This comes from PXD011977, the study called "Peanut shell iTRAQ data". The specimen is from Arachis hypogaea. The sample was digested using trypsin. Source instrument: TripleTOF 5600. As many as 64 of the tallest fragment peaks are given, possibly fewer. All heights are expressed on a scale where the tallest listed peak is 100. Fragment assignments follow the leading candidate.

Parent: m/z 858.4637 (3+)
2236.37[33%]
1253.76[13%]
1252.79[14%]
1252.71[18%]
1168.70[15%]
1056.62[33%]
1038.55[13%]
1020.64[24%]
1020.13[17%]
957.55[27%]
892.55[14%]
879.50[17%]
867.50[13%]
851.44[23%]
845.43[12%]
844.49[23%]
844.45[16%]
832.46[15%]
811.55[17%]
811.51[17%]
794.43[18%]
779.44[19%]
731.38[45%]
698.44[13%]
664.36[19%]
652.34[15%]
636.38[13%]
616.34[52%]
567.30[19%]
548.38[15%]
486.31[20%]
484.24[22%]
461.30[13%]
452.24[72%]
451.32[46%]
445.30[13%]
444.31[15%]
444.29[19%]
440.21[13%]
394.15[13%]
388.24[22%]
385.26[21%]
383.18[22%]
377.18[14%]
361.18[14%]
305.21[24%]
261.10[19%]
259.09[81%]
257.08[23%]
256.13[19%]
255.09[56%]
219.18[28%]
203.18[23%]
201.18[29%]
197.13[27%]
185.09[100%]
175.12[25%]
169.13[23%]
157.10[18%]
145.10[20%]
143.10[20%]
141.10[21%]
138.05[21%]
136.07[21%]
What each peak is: y1 (175.12) | y4 (444.29) | y6 (616.34) | y7 (731.38) | y8 (844.45) | y9 (957.55) | y10 (1056.62) | y12 (1252.71) | b1 (452.24) | intact tag (305.21)
Possible sequences:
* (+304.21)-M(+15.99)PTFFETFPVVLIDGDGIVR 0.90
Modifications: an iTRAQ 8-plex tag on the N-terminus and oxidation on M1 | Formula: C113[13C]7H185N26[15N]O33S | Monoisotopic mass: 2572.3554 Da | Backbone bonds with an ion: 9 of 19 | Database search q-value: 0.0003 | Order not fixed by the main ion series: P2-F8, P9-V10, G15-D16, G17-V19